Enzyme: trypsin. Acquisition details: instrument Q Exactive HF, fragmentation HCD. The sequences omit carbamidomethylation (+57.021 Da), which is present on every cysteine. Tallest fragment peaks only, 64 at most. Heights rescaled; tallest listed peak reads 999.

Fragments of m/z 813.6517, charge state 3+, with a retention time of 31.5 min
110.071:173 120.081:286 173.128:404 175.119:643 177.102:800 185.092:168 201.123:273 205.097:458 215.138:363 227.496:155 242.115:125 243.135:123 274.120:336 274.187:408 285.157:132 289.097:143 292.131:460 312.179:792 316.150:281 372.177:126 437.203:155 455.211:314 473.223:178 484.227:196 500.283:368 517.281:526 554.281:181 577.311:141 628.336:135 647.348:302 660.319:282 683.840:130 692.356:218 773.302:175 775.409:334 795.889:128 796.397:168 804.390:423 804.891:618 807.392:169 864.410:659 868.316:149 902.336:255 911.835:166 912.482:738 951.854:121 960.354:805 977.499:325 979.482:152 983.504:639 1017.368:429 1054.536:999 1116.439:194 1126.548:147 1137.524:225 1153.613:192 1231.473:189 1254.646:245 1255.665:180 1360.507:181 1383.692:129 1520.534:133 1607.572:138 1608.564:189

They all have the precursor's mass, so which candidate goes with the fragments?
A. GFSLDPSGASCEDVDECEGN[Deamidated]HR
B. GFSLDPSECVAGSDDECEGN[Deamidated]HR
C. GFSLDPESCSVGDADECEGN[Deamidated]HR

The answer is A, GFSLDPSGASCEDVDECEGN[Deamidated]HR. b and y ions matched to peaks: 16 for A, 11 for B and 10 for C.

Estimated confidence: 0.98
Labelled peaks: 175.119 -> y1, 312.179 -> y2, 484.227 -> y4, 773.302 -> y6, 902.336 -> y7, 1017.368 -> y8, 1116.439 -> y9, 1231.473 -> y10, 1360.507 -> y11, 1520.534 -> y12, 1607.572 -> y13, 868.316 -> y15 2+, 911.835 -> y16 2+, 960.354 -> y17 2+, 205.097 -> b2, 292.131 -> b3, 951.854 -> y17-NH3 2+, 274.120 -> b3-H2O, 177.102 -> a2, 242.115 -> PSG internal, 316.150 -> SLD internal, 110.071 -> immonium H, 120.081 -> immonium F, 1608.564 -> y13 M+1